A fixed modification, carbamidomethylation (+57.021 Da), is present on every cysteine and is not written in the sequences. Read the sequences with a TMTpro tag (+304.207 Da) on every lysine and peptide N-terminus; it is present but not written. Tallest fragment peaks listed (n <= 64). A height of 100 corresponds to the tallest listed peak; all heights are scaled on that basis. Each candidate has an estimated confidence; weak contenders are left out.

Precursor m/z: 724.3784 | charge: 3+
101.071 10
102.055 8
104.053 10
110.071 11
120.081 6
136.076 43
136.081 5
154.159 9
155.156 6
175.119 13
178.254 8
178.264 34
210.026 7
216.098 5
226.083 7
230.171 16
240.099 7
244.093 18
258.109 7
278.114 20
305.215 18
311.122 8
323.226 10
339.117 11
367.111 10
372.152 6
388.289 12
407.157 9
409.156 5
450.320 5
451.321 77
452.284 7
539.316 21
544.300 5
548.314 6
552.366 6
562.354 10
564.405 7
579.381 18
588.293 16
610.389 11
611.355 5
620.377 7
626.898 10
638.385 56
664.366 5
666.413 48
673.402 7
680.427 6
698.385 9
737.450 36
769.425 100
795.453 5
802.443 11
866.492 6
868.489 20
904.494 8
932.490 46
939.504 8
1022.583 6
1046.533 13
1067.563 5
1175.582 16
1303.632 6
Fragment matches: 769.425 -> b4; 451.321 -> y1; 638.385 -> b3; 666.413 -> y3; 932.490 -> b5; 136.076 -> imm. Y; 737.450 -> y4; 539.316 -> b2; 868.489 -> y5; 278.114 -> int. YN; 244.093 -> int. NE; 579.381 -> y2; 305.215 -> tag ion; 1175.582 -> b7; 1046.533 -> b6; 610.389 -> a3; 101.071 -> imm. Q; 104.053 -> imm. M; 562.354 -> y2-NH3; 407.157 -> int. YNE; 102.055 -> imm. E; 904.494 -> a5; 240.099 -> int. EQ-H2O; 226.083 -> int. NE-H2O; 620.377 -> b3-H2O; 258.109 -> int. EQ; 452.284 -> b1; 120.081 -> imm. F; 1303.632 -> b8; 372.152 -> int. NEQ; 409.156 -> int. MYN; 216.098 -> int. SQ
Assignment: FSVMYNEQMASQK, 0.99
Elemental formula: C83[13C]14H153N19[15N]4O28S2
Precursor mass error: +3.9 ppm
Share of listed intensity explained: 70%
Bonds covered: 12 of 12
Protein match: UbiE1 (Tmt1a, Q1XG79)
Taxon: Mus musculus
Order taken from the database: none

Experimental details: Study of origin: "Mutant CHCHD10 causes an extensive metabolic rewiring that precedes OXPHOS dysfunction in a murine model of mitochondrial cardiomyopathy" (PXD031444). The sample is from Mus musculus. Sample details: material: heart. enzyme=trypsin. Setup: Orbitrap Fusion Lumos, HCD.